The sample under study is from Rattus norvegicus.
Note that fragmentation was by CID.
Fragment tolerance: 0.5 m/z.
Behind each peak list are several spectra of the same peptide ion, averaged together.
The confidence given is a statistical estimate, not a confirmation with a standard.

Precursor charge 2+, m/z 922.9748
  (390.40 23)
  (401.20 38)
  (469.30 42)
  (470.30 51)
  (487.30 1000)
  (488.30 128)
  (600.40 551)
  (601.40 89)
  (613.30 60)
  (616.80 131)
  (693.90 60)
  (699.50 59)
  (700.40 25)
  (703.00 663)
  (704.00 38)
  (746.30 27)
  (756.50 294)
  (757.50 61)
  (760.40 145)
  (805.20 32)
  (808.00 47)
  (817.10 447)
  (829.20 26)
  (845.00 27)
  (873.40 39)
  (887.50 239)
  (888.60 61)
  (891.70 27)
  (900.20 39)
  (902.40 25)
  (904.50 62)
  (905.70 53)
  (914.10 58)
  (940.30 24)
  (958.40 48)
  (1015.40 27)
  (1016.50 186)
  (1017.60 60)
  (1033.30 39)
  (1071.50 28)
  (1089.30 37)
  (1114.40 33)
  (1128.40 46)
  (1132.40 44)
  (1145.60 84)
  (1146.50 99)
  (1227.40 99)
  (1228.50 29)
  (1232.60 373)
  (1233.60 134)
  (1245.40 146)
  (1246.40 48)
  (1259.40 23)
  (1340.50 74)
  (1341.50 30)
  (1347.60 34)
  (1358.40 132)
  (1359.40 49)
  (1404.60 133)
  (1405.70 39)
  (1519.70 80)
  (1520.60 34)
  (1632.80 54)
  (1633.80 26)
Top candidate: VILDGDSEEMGVIPSKR
Conf.: 99%
Molecular formula: C78H133N21O28S; Monoisotopic mass: 1843.9350 Da; Matched intensity: 84%; Protein: Disks large homolog 2 (Dlg2, Q63622); Location: 584-600; Protein's organism: Rattus norvegicus
Marked peaks:
y4 487.30
y5 +I 600.40
y6 +V 699.50
y7 +G 756.50
y8 +M 887.50
y9 +E 1016.50
y10 +E 1145.60
y11 +S 1232.60
y11 2+ 616.80
y12 +D 1347.60
y13 +G 1404.60
y13 2+ 703.00
y14 +D 1519.70
y14 2+ 760.40
y15 +L 1632.80
y15 2+ 817.10
y16 2+ +I 873.40
b6 613.30
b9 +SEE 958.40
b11 +MG 1146.50
b12 +V 1245.40
y4-H2O 469.30
b10-H2O 1071.50
b11-H2O 1128.40
b12-H2O 1227.40
precursor-H2O 2+ 914.10
y4 isotope 488.30
y5 isotope 601.40
y7 isotope 757.50
y8 isotope 888.60
y9 isotope 1017.60
b12-H2O isotope 1228.50
y11 isotope 1233.60
b12 isotope 1246.40
y13 isotope 1405.70
y14 isotope 1520.60
y15 isotope 1633.80